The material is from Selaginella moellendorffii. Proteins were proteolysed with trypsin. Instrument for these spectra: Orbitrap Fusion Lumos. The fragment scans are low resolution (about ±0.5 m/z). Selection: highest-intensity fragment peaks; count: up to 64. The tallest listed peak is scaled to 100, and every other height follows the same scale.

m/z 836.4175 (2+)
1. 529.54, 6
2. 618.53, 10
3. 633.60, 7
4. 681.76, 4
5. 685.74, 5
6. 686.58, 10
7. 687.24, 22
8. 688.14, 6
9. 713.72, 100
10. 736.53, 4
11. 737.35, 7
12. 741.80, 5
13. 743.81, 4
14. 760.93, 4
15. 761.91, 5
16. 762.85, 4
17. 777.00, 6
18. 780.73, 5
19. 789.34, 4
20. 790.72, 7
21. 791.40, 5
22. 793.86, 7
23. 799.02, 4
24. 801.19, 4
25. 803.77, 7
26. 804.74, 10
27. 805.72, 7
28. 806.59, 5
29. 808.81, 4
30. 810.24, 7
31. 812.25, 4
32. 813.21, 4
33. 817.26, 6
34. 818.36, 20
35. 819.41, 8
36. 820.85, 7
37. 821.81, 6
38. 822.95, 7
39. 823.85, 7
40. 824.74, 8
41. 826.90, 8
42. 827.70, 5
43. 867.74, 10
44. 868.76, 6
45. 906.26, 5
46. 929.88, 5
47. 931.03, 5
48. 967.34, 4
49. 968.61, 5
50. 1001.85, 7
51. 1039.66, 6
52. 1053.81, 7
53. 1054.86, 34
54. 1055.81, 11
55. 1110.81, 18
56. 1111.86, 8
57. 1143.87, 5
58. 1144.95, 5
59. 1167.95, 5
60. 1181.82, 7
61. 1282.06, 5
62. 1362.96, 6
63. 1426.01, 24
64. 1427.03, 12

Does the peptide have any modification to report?
Modified: yes (oxidation on M1 and oxidation on M9).

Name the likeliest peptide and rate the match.
M(+15.99)VPFAGWSM(+15.99)PLLYK (confident, 99%)

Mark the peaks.
y5 at 633.60, y12^2+ at 713.72, y6 at 780.73, y7 at 867.74, y7 isotope at 868.76, b9 at 1039.66, y8 at 1053.81, y9 at 1110.81, y9 isotope at 1111.86, y10 at 1181.82, b12 at 1362.96, y12 at 1426.01, y12 isotope at 1427.03

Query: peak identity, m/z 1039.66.
The peak at m/z 1039.66 belongs to b9, i.e. the first 9 residues (MVPFAGWSM), charge 1+.

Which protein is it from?
Aminomethyltransferase (SELMODRAFT_162066, D8T8R4), residues 53 to 66 (shared; other genes: 1).

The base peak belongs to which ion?
The identity of the m/z 713.72 peak is y12^2+: the last 12 residues (PFAGWSMPLLYK), charge 2+.